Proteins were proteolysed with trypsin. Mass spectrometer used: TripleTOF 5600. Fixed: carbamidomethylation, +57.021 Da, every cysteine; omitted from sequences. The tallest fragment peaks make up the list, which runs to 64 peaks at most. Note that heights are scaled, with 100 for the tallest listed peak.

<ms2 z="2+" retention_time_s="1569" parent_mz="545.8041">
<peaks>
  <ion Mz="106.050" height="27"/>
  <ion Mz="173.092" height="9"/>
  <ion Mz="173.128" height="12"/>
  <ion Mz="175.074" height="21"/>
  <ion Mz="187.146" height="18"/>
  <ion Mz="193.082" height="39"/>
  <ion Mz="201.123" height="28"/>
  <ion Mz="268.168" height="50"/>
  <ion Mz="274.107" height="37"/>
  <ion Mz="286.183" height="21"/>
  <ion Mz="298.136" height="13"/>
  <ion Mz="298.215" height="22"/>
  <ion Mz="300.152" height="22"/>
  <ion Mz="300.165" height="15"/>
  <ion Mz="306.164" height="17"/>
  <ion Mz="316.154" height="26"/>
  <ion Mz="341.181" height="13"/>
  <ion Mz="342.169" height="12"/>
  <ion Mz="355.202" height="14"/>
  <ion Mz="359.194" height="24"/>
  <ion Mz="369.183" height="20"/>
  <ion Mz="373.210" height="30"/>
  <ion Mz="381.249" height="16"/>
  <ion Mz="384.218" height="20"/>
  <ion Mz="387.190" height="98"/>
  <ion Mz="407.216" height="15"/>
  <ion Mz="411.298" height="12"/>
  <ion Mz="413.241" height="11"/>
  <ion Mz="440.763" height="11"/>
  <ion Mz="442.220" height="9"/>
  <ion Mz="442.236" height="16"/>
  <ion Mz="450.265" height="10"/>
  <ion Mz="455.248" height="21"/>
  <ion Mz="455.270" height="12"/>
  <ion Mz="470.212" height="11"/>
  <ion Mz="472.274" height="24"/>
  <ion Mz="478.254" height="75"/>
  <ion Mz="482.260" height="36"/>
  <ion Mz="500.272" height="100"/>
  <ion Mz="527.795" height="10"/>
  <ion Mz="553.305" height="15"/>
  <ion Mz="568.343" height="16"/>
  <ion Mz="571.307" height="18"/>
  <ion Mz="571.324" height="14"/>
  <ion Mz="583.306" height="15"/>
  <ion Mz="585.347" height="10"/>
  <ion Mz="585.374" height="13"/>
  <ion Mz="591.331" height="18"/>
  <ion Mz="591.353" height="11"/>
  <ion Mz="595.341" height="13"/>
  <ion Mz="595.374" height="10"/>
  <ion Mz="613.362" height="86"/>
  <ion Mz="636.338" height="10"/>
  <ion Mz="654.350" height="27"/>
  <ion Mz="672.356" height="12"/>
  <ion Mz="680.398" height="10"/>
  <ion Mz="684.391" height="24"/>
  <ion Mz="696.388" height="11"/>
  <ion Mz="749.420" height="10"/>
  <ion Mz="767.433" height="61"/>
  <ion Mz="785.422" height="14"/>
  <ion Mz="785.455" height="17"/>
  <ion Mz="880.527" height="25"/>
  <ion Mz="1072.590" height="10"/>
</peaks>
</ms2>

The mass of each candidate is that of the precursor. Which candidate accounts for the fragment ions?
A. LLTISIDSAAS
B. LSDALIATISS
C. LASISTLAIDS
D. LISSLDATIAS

The answer is B. Matched b and y ions by option: 1 for A, 13 for B, 2 for C and 1 for D.

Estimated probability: 99%
Annotated peaks:
500.27 → b5+
387.19 → b4+
613.36 → b6+
478.25 → y5+
767.43 → b8-H2O+
193.08 → y2+
482.26 → b5-H2O+
373.21 → int ATIS
201.12 → b2+
106.05 → y1+
316.15 → b3+
880.53 → b9-H2O+
359.19 → a4+
472.27 → a5+
684.39 → b7+
298.22 → int ALI
175.07 → y2-H2O+
369.18 → b4-H2O+
591.33 → y6+
785.46 → b8+
306.16 → y3+
407.22 → y4+
298.14 → b3-H2O+
595.34 → b6-H2O+
173.13 → a2+
413.24 → int DALI
173.09 → int AT